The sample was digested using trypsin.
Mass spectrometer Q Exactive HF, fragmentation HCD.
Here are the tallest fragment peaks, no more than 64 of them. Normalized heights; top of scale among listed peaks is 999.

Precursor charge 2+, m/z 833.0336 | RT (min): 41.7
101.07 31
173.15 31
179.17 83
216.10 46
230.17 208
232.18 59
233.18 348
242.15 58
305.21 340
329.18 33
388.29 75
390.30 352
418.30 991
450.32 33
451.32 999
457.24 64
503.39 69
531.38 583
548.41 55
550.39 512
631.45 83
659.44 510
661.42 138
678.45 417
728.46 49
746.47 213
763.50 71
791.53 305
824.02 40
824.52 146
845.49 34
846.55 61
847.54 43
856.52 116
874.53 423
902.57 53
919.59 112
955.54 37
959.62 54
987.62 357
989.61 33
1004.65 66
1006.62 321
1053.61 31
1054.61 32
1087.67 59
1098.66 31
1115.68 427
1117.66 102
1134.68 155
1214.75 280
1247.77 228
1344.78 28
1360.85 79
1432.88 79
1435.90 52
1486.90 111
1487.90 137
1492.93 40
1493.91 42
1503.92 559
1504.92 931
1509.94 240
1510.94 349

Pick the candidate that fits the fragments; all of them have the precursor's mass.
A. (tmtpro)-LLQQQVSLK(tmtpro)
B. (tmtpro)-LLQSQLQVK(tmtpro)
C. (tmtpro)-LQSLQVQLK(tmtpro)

Answer: B
b and y ion matches: 8 for A, 16 for B and 8 for C.

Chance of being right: 99%
Matched peaks:
451.32  y1
418.30  b1
531.38  b2
550.39  y2
659.44  b3
1115.68  b7
874.53  b5
678.45  y3
987.62  b6
390.30  a1
305.21  intact tag
1006.62  y6
791.53  y4
1214.75  b8
1247.77  y8
746.47  b4
1134.68  y7
824.52  p-NH3++
661.42  y3-NH3
856.52  b5-H2O
919.59  y5
1117.66  y7-NH3
631.45  a3
503.39  a2
457.24  internal-LQSQ
242.15  internal-LQ
959.62  a6
902.57  y5-NH3
728.46  b4-H2O
216.10  internal-QS
824.02  p-H2O++
329.18  internal-LQS
1098.66  b7-NH3
101.07  imm(Q)